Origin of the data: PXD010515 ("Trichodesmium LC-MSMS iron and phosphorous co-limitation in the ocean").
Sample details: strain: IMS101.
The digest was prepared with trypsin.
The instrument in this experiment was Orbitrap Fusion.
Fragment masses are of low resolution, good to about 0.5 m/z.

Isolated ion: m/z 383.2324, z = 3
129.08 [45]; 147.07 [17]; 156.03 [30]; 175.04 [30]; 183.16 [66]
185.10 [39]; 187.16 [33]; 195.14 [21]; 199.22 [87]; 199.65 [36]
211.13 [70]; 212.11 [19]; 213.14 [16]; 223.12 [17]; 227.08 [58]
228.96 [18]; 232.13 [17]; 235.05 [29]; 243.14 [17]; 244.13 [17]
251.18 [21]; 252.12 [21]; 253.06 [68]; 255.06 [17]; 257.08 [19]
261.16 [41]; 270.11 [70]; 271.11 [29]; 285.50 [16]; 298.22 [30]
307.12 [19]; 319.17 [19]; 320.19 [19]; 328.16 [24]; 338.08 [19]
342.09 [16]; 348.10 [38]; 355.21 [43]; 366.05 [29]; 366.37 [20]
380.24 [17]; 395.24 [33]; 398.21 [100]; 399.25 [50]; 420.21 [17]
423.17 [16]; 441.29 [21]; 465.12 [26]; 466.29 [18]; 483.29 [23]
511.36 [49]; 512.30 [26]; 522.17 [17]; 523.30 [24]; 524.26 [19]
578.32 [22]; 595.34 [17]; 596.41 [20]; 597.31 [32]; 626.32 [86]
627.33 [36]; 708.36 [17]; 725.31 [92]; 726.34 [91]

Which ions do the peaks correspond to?
147.07: y1 | 261.16: y3 | 398.21: y4 | 199.65: y4^2 | 511.36: y5 | 626.32: y6 | 725.31: y7 | 420.21: y8^2 | 319.17: b6^2 | 129.08: y1-18 | 243.14: y3-18 | 380.24: y4-18 | 708.36: y7-17 | 627.33: y6+i

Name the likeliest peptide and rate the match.
VPLIVDIHGGK - confident, 99%

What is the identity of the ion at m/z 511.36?
m/z: 511.36 | Ion: y5 | Description: the last 5 residues (IHGGK), charge 1+

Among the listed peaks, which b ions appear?
b6.

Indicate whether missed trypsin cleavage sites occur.
No missed sites.

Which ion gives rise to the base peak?
The ion at m/z 398.21 is y4, corresponding to the last 4 residues (HGGK), charge 1+.